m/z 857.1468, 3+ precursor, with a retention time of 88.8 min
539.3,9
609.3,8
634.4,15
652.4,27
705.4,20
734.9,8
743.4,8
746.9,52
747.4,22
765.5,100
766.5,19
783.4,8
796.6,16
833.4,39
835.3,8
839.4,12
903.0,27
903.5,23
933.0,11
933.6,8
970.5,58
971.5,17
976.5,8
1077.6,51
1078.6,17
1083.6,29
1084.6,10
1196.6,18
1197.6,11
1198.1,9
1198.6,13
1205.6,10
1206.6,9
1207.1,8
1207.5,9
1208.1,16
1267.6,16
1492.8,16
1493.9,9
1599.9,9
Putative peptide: [TMTpro]-SFILPGGTPGAALLHQAC[Carbamidomethyl]TVVR [99%]
Monoisotopic mass: 2568.4171 Da
Precursor error: +0.6 ppm
Bonds covered: 12 of 21
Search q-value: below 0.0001
Order taken from the database: S1-F2, P5-G7, P9-A11, A17-V21
Assignments: y6 705.4, y7 +Q 833.4, y8 +H 970.5, y9 +L 1083.6, y10 +L 1196.6, y11 +A 1267.6, y14 +PGA 1492.8, y14^2 746.9, y18^2 903.0, b2 +[TMTpro]-SF 539.3, b3 +I 652.4, b4 +L 765.5, b7 +PGG 976.5, b8 +T 1077.6, b14 1599.9, b16^2 +HQ 933.0, b21^2 1198.6, b13-18^2 734.9, b4+i 766.5, y8+i 971.5, b8+i 1078.6, y9+i 1084.6, y10+i 1197.6, y14+i 1493.9

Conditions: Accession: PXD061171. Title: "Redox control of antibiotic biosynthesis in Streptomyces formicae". Sample species: Streptomyces formicae. Digestion of the proteins employed trypsin. For these measurements the instrument was Orbitrap Eclipse and fragmentation was done by CID. Low-resolution MS/MS; allow 0.5 m/z on fragment masses.